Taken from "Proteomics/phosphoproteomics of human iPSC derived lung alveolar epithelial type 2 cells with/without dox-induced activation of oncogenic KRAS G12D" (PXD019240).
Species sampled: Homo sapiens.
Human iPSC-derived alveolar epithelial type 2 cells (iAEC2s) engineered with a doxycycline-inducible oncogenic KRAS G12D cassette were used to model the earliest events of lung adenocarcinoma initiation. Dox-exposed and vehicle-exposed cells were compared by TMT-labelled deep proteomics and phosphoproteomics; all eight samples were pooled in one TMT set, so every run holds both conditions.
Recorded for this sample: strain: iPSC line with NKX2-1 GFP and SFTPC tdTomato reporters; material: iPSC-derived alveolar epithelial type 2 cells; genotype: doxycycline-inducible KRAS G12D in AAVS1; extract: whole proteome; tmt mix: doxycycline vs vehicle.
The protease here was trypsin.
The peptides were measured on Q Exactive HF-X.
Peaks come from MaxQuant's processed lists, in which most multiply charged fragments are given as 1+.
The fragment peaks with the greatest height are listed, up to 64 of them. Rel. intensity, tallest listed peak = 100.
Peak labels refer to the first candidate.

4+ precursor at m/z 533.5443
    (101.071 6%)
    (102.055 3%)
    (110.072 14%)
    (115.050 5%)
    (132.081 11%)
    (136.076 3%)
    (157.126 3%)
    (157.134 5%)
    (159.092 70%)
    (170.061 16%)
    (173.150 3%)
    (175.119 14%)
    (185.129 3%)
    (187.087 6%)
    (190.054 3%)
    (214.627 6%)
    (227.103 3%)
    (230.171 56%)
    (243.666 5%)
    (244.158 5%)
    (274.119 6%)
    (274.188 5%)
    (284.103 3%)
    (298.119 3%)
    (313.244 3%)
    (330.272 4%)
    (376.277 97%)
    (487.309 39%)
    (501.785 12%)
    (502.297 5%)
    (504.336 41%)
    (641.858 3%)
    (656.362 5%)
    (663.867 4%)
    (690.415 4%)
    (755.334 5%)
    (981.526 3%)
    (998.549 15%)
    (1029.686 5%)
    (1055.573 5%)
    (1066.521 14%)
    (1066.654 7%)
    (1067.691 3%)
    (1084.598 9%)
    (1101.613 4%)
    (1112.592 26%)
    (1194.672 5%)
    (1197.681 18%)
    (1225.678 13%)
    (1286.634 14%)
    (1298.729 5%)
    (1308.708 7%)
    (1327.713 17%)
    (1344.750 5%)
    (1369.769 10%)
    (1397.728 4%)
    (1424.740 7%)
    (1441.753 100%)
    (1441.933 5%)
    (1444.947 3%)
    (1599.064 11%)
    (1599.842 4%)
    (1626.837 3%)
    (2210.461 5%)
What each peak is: 101.071: immonium Q, 102.055: immonium E, 115.050: b2+, 159.092: immonium W, 227.103: internal-PE, 230.171: whole tag, 244.158: y2-NH3++, 376.277: y1+, 487.309: y2-NH3+, 504.336: y2+, 663.867: b10++, 690.415: y3+, 755.334: b7+, 998.549: internal-PEREEK[TMT6plex], 1084.598: a8+, 1112.592: b8+, 1197.681: a9+, 1225.678: b9+, 1308.708: b10-H2O+, 1441.753: b11+
Call: GGPEREEK[TMT6plex]LTDWQK[TMT6plex] (99%)
Formula: C88[13C]8H153N23[15N]2O29
Calculated mass: 2130.1475 Da
Mass error: +0.3 ppm
Intensity explained: 65%
Backbone bonds with an ion: 8 of 13
From protein: RNA-binding protein 10 (RBM10, P98175)
Neutral mass: 2130.148 Da
Residues whose order the peaks leave open: P3-E7